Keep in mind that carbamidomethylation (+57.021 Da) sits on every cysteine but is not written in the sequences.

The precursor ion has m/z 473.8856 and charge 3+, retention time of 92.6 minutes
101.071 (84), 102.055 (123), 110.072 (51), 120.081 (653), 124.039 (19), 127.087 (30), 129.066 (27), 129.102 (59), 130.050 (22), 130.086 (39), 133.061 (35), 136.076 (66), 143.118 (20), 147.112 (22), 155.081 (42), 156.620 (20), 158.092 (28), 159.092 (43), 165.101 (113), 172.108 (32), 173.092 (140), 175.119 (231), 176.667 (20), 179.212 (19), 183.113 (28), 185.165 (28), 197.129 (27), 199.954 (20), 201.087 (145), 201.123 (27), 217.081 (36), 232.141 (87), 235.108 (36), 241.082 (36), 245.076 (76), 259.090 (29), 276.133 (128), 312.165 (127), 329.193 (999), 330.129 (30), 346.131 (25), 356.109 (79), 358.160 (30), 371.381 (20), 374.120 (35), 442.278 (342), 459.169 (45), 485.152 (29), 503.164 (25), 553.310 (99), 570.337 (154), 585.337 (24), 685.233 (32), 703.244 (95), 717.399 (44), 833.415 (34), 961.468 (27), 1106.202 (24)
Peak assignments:
- y1 +R, 175.119
- y2 +G, 232.141
- y3 +P, 329.193
- y3++, 165.101
- y4 +I, 442.278
- y5 +Q, 570.337
- y6 +F, 717.399
- y8 +N[Deamidated]E, 961.468
- b2 +AE, 201.087
- b3 +E, 330.129
- b4 +E, 459.169
- b6 +N[Deamidated]E, 703.244
- y1-NH3, 158.092
- y3-NH3, 312.165
- y5-NH3, 553.310
- b6-H2O, 685.233
- a2, 173.092
- internal PG-CO, 127.087
- internal PG, 155.081
- internal EN[Deamidated]-CO, 217.081
- internal EN[Deamidated], 245.076
- internal FQ, 276.133
- internal EEN[Deamidated]-H2O, 356.109
- internal EEN[Deamidated], 374.120
- internal EEEN[Deamidated], 503.164
- imm(Q), 101.071
- imm(E), 102.055
- imm(F), 120.081
Peptide: AEEEN[Deamidated]EFQIPGR, 0.99
Modifications: deamidation on N5
Elemental formula: C60H90N16O24
Calculated mass: 1418.6314 Da
Share of listed intensity explained: 82%
Bonds covered: 9 of 11
Protein match: Spartin (SPART, Q8N0X7)
Species: Homo sapiens
Measured neutral mass: 1418.635 Da
Residues whose order the peaks leave open: A1-E2, N5-E6

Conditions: The specimen is from Homo sapiens. Sample details: material: prostate tissue, FFPE radical prostatectomy; extract: whole cell protein extract, FASP digest; method: super-SILAC spike-in, SAX fractionation, Q Exactive. Digested with trypsin. Fragmentation used: HCD.